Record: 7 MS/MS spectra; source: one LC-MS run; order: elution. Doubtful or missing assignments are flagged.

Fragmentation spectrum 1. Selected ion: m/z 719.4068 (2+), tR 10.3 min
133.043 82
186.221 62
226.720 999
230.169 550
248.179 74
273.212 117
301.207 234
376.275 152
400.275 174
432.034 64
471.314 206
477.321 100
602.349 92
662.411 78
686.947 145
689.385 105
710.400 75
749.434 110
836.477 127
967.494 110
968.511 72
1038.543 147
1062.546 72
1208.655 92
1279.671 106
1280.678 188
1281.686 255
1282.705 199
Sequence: (+229.16)-AVAMSSGQTK(+229.16)
Confidence: 99%
Also possible: none close
Calculated mass: 1436.8063 Da
Precursor neutral mass: 1436.799 Da
Assigned peaks:
- whole tag, 230.17
- a_1+, 273.21
- b_1+, 301.21
- y_1+, 376.28
- b_2+, 400.28
- b_3+, 471.31
- y_2+, 477.32
- b_4+, 602.35
- y_4+, 662.41
- b_5+, 689.39
- prec-H2O++, 710.40
- y_5+, 749.43
- y_6+, 836.48
- y_7+, 967.49
- y_7+ iso1, 968.51
- y_8+, 1038.54
- b_9+, 1062.55

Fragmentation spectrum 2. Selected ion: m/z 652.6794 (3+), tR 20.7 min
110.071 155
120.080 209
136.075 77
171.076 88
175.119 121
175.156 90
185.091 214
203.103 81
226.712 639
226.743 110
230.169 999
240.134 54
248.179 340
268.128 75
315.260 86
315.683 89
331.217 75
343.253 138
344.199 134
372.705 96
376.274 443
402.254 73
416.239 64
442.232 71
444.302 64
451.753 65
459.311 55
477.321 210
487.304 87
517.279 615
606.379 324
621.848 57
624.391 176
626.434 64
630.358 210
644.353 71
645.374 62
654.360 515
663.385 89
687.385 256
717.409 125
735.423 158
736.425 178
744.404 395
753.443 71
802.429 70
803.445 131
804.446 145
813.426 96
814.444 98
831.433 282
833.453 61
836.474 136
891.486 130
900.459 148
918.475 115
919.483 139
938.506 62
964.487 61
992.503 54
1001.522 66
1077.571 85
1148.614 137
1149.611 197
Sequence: no reliable match
Precursor neutral mass: 1955.016 Da

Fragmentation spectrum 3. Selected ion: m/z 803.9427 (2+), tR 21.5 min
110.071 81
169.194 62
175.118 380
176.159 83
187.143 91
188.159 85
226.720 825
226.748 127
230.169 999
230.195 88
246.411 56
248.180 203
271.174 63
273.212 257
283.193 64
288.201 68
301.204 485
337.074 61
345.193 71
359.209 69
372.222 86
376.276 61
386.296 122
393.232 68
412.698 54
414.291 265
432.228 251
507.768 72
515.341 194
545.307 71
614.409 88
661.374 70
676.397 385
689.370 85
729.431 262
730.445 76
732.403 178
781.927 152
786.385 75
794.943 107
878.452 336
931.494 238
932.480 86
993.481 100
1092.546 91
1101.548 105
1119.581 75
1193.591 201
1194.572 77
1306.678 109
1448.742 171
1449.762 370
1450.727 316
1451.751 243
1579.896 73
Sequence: (+229.16)-AITVDSDTSVTIR
Confidence: 99%
Also possible: none close
Calculated mass: 1605.8777 Da
Precursor neutral mass: 1605.871 Da
Assigned peaks:
- y_1+, 175.12
- whole tag, 230.17
- y_2-NH3+, 271.17
- a_1+, 273.21
- y_2+, 288.20
- b_1+, 301.20
- y_3-NH3+, 372.22
- a_2+, 386.30
- b_2+, 414.29
- b_3+, 515.34
- b_4+, 614.41
- y_6+, 676.40
- b_5+, 729.43
- b_5+ iso1, 730.45
- prec-H2O++, 794.94
- y_8+, 878.45
- b_7+, 931.49
- y_9+, 993.48
- y_10+, 1092.55
- b_9-H2O+, 1101.55
- b_9+, 1119.58
- y_11+, 1193.59
- y_12+, 1306.68

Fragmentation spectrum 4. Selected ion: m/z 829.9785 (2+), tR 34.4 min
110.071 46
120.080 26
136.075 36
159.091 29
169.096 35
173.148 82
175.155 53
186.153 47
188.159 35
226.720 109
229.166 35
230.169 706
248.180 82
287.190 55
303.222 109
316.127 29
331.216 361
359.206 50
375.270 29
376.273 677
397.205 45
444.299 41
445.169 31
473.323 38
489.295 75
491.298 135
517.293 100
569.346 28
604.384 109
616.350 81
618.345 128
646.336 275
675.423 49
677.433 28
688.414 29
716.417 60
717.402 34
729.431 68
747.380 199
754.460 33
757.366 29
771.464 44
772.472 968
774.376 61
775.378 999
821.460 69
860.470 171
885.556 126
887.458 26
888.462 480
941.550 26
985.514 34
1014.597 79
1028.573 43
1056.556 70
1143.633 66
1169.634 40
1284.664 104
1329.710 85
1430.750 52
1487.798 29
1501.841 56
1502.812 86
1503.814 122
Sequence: (+229.16)-TLWSTYTSIK(+229.16) picked at isotope +1
Confidence: 99%
Also possible: none close
Calculated mass: 1656.9493 Da
Precursor neutral mass: 1657.942 Da (M+1 peak)
Assigned peaks:
- immonium Y, 136.08
- immonium W, 159.09
- whole tag, 230.17
- a_1+, 303.22
- b_1+, 331.22
- y_1+, 376.27
- b_2+, 444.30
- y_4+, 677.43
- b_4+, 717.40
- y_6+, 941.55
- y_7+, 1028.57

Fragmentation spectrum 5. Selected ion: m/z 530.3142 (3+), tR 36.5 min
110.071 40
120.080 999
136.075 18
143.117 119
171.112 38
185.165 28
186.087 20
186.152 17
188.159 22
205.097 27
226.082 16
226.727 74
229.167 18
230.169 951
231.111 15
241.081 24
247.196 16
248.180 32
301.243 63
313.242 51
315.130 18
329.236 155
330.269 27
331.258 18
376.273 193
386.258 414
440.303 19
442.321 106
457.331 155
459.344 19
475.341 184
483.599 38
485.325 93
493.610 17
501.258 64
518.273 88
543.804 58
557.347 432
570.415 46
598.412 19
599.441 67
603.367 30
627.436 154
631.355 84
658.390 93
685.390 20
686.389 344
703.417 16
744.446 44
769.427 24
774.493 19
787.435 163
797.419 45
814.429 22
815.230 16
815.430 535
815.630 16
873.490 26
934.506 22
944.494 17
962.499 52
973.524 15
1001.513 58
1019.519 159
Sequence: unknown
Precursor neutral mass: 1587.921 Da

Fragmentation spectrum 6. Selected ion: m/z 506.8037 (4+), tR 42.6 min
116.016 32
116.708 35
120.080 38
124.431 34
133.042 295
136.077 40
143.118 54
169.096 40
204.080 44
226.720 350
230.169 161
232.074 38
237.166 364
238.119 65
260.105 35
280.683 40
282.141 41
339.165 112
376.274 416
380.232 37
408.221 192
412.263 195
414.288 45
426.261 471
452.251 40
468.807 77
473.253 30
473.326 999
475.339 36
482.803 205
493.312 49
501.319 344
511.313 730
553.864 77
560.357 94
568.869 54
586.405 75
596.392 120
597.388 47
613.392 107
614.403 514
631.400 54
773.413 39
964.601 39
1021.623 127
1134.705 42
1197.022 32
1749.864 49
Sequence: (+229.16)-ALSLPT(-18.01)GLGIVC(+57.02)ASPK(+229.16)
Confidence: 85%
Also possible: none close
Calculated mass: 2023.1906 Da
Precursor neutral mass: 2023.186 Da
Assigned peaks:
- immonium C(cam), 133.04
- internal-C(+57.02)A-CO, 204.08
- whole tag, 230.17
- internal-C(+57.02)A, 232.07
- y_2++, 237.17
- internal-PT(-18.01)G, 238.12
- internal-VC(+57.02), 260.11
- y_3++, 280.68
- y_1+, 376.27
- internal-PT(-18.01)GLG, 408.22
- b_2+, 414.29
- y_2+, 473.33
- b_3+, 501.32
- y_3+, 560.36
- a_4+, 586.41
- b_4-H2O+, 596.39
- b_4-H2O+ iso1, 597.39
- y_4-H2O+, 613.39
- b_4+, 614.40
- y_4+, 631.40
- y_5-H2O+, 773.41
- b_8+, 964.60
- b_9+, 1021.62
- b_10+, 1134.71

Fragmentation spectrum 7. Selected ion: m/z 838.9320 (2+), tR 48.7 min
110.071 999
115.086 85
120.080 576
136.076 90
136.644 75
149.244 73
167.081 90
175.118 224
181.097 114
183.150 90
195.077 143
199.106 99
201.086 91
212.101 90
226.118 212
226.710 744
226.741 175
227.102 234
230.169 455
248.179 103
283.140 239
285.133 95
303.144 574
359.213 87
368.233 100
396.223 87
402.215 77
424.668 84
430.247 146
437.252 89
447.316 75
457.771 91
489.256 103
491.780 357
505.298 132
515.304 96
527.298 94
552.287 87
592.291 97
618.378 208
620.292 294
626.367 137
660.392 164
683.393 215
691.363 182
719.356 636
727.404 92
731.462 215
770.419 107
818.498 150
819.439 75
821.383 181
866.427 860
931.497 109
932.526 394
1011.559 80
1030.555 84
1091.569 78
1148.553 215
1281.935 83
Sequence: (+229.16)-GDSMVFPQGLLHF
Confidence: 99%
Also possible: none close
Calculated mass: 1675.8595 Da
Precursor neutral mass: 1675.849 Da
Assigned peaks:
- immonium H, 110.07
- immonium F, 120.08
- whole tag, 230.17
- internal-PQG, 283.14
- y_2-H2O+, 285.13
- y_2+, 303.14
- internal-PQGL, 396.22
- b_2+, 402.22
- b_3+, 489.26
- a_4+, 592.29
- b_4+, 620.29
- a_5+, 691.36
- b_5+, 719.36
- b_6+, 866.43
- b_9+, 1148.55

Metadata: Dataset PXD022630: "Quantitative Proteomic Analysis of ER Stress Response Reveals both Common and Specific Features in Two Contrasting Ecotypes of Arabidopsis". Sample species: Arabidopsis thaliana. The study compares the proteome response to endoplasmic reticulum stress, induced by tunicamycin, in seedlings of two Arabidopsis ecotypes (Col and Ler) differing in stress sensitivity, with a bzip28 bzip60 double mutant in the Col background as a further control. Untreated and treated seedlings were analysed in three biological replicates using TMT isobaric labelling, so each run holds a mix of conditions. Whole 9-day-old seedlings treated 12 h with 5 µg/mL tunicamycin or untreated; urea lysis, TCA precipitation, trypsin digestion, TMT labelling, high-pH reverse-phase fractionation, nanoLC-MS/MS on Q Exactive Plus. Sample details: material: whole seedlings. The digest was prepared with trypsin. Fragmentation was done with HCD.